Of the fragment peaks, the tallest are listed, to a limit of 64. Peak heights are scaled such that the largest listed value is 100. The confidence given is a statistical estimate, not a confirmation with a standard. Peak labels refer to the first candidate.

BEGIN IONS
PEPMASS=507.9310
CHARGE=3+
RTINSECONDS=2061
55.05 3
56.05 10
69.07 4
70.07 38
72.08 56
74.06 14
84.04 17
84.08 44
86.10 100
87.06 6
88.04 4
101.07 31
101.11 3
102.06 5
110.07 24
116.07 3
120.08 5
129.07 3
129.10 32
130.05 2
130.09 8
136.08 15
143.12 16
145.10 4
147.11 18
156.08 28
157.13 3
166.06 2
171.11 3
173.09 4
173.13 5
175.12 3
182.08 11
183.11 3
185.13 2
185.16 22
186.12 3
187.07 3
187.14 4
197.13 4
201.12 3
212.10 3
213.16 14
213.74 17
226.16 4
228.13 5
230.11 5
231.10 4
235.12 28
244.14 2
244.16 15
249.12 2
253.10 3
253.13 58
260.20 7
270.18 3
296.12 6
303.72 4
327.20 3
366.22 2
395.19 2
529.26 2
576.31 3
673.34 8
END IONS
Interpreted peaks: {"86.10": "Imm-L/I", "253.13": "y2", "72.08": "Imm-V", "84.08": "Imm-K-NH3", "70.07": "Imm-P", "101.07": "Imm-Q", "156.08": "y1", "235.12": "y2-H2O", "110.07": "Imm-H", "185.16": "internal VI-CO", "84.04": "Imm-Q-NH3", "136.08": "Imm-Y", "213.16": "internal VI", "74.06": "Imm-T", "228.13": "internal VQ", "173.13": "internal TV-CO", "230.11": "internal GAT", "88.04": "Imm-D", "145.10": "internal AT-CO", "173.09": "internal AT", "129.07": "internal GA", "212.10": "internal GAT-H2O", "327.20": "internal VQV", "201.12": "internal TV", "183.11": "internal TV-H2O", "101.11": "a1", "186.12": "b2", "576.31": "y5-NH3", "366.22": "y3", "529.26": "b10^2"}
Possible sequences:
- KGDYHGATVQVIPH	0.25
Observed mass: 1520.771 Da

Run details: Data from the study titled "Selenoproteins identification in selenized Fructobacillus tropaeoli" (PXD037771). The sample analysed here came from Fructobacillus tropaeoli. Recorded for this sample: strain: CRL 2034; material: cell-free extract; medium: MRSf; time: 24 h growth; extract: size-exclusion chromatography selenium peak fraction, trypsin digest. The digestion used trypsin. MS instrument: Q Exactive HF | fragmentation: HCD.